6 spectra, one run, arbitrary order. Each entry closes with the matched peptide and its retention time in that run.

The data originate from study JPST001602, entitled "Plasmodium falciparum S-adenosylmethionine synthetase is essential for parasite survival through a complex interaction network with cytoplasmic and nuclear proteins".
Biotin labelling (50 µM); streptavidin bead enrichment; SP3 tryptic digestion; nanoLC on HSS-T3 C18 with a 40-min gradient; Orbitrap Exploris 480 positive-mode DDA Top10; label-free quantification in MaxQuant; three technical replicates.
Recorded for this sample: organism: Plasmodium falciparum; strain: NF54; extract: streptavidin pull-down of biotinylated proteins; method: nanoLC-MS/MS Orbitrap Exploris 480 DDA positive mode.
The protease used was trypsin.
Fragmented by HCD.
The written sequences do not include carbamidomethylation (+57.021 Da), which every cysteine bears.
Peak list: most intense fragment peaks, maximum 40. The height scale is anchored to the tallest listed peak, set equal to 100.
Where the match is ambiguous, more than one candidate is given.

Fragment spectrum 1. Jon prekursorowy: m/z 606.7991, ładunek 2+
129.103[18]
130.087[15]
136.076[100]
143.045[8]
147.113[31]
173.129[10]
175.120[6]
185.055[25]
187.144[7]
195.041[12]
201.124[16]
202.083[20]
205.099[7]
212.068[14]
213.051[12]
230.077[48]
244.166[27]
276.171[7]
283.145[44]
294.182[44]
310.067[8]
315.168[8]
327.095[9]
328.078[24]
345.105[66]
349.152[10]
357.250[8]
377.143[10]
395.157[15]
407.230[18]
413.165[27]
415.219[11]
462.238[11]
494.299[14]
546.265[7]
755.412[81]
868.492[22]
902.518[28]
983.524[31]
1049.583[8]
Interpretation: DNDLFNSLFK
Estimated probability: 99%
Alternatives: none
Interpreted peaks: y1-H2O (129.103) | y1-NH3 (130.087) | y1 (147.113) | internal-SL-CO (173.129) | internal-SL (201.124) | a2 (202.083) | b2-H2O (212.068) | b2-NH3 (213.051) | b2 (230.077) | y2-H2O (276.171) | y2 (294.182) | internal-NSL (315.168) | b3-H2O (327.095) | b3-NH3 (328.078) | b3 (345.105) | internal-FNS (349.152) | internal-LFNS (462.238) | y4 (494.299) | y6 (755.412) | y7 (868.492) | y8 (983.524)
tR = 39.2 min

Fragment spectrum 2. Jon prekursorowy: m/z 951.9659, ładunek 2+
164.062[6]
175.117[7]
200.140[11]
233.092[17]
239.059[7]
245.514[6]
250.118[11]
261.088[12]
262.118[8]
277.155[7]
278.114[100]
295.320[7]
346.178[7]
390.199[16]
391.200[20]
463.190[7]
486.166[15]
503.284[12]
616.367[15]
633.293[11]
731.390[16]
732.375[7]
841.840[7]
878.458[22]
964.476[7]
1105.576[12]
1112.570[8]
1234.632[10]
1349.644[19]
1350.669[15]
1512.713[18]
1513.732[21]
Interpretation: YNIYDENLFDLLNEK
Estimated probability: 99%
Alternatives: none
Interpreted peaks: a2 (250.118) | b2-NH3 (261.088) | internal-IY (277.155) | b2 (278.114) | y3 (390.199) | b3 (391.200) | y4 (503.284) | y5 (616.367) | y6 (731.390) | y7 (878.458) | y9 (1105.576) | y10 (1234.632) | y11 (1349.644) | y12 (1512.713) | b12 (1513.732)
tR = 42.9 min

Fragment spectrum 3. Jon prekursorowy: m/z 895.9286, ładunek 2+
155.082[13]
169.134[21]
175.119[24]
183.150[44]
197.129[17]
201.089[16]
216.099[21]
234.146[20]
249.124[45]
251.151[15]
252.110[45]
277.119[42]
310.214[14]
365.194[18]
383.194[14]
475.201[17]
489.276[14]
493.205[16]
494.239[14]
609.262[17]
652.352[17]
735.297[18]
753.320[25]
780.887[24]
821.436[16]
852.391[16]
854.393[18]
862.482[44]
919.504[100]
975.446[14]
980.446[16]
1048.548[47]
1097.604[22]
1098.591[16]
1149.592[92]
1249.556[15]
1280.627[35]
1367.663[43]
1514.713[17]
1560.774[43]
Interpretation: EFFSMTEGPLYNSIR
Estimated probability: 99%
Alternatives: none
Interpreted peaks: internal-GP (155.082) | y1 (175.119) | a2 (249.124) | b2 (277.119) | y4 (489.276) | b4-H2O (493.205) | y5 (652.352) | y7 (862.482) | y8 (919.504) | y9 (1048.548) | y10 (1149.592) | y11 (1280.627) | y12 (1367.663) | y13 (1514.713)
tR = 37.3 min

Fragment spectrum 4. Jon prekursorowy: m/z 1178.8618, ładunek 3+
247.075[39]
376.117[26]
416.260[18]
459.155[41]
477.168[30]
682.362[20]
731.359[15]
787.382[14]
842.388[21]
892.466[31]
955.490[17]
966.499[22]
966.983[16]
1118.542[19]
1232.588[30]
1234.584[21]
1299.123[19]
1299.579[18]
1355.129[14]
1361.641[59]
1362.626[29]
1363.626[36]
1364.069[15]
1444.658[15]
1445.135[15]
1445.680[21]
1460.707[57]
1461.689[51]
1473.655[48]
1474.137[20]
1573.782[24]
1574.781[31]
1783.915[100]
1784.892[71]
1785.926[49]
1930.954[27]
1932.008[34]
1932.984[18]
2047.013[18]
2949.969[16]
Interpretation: DMETLGYEECNFDFPIIVENYLCHEQIR
Estimated probability: 99%
Alternatives: none
Interpreted peaks: b2 (247.075) | b3 (376.117) | y3 (416.260) | b4-H2O (459.155) | b4 (477.168) | y5 (682.362) | y12++ (787.382) | y6 (842.388) | y14++ (892.466) | y7 (955.490) | y8 (1118.542) | y9 (1232.588) | y10 (1361.641) | y22++ (1444.658) | y11 (1460.707) | y12 (1573.782) | y12 isotope (1574.781) | y14 (1783.915) | y15 (1930.954)
tR = 46.9 min

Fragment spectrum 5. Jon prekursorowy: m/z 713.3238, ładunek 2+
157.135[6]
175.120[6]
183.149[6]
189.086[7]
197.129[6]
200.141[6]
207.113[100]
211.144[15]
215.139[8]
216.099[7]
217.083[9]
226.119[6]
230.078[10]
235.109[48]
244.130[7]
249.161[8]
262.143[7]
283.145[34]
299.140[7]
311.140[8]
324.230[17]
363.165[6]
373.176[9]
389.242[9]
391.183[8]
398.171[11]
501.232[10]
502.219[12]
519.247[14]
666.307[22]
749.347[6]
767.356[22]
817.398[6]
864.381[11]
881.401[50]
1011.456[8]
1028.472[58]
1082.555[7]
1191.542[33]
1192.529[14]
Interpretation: AYYFNTFQEDK
Estimated probability: 99%
Alternatives: none
Interpreted peaks: a2 (207.113) | internal-NT (216.099) | b2 (235.109) | y2-H2O (244.130) | y2 (262.143) | internal-YF-CO (283.145) | internal-YF (311.140) | internal-FNT (363.165) | y3-H2O (373.176) | y3 (391.183) | b3 (398.171) | y4-H2O (501.232) | y4-NH3 (502.219) | y4 (519.247) | y5 (666.307) | y6-H2O (749.347) | y6 (767.356) | y7-NH3 (864.381) | y7 (881.401) | y8-NH3 (1011.456) | y8 (1028.472) | y9 (1191.542)
tR = 27.8 min

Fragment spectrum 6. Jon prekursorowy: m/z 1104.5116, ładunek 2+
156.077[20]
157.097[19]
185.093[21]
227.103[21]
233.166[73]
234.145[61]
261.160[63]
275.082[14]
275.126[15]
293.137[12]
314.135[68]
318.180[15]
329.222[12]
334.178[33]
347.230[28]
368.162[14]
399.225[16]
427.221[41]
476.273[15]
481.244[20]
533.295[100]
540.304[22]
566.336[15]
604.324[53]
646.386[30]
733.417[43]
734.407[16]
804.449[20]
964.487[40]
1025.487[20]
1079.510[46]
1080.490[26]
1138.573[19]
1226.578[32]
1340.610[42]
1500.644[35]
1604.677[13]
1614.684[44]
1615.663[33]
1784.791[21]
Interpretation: FLYGLNCNFDCASIGEISK
Estimated probability: 99%
Alternatives: none
Interpreted peaks: a2 (233.166) | y2 (234.145) | b2 (261.160) | internal-NC (275.082) | y3-H2O (329.222) | internal-LYG (334.178) | y3 (347.230) | y4 (476.273) | b4 (481.244) | y5 (533.295) | y6 (646.386) | y7 (733.417) | y8 (804.449) | y9 (964.487) | y10 (1079.510) | y11 (1226.578) | y12 (1340.610) | y13 (1500.644) | y14 (1614.684) | y16 (1784.791)
tR = 36.4 min